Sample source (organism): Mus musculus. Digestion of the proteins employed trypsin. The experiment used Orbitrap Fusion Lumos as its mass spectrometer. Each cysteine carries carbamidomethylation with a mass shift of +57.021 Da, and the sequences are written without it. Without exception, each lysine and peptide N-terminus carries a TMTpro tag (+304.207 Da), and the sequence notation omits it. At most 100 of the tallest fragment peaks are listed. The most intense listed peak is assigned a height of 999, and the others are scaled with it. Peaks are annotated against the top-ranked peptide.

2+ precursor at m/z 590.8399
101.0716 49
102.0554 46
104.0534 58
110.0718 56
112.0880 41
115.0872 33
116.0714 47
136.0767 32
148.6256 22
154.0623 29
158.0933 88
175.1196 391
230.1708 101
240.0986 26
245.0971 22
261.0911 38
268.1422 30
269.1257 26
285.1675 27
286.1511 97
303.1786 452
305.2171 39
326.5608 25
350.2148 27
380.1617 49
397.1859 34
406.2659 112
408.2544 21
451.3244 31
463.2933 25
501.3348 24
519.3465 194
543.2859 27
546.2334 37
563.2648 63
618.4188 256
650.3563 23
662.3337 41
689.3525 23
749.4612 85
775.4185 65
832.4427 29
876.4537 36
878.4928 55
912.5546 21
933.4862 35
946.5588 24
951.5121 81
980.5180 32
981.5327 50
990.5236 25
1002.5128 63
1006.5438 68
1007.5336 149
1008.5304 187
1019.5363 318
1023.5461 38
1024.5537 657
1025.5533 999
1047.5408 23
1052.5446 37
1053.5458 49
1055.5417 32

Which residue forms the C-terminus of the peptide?
Arginine, written R.

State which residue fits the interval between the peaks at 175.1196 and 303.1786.
The peaks are 128.0590 apart, matching glutamine (Q) with residue mass 128.0586.

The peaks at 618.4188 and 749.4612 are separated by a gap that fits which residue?
Gap 131.0424: methionine (M), residue mass 131.0405.

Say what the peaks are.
{"y1": 175.1196, "y2": 303.1786, "y4": 563.2648, "y5": 662.3337, "y6": 775.4185, "b1": 406.2659, "b2": 519.3465, "b3": 618.4188, "b4": 749.4612, "b5": 878.4928, "y1-NH3": 158.0933, "y2-H2O": 285.1675, "y2-NH3": 286.1511, "y4-NH3": 546.2334, "b2-H2O": 501.3348, "immonium Q": 101.0716, "immonium E": 102.0554, "immonium M": 104.0534, "immonium R-NH3": 112.0880, "intact tag": 305.2171}

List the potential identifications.
TLVMEQR (confidence 0.99)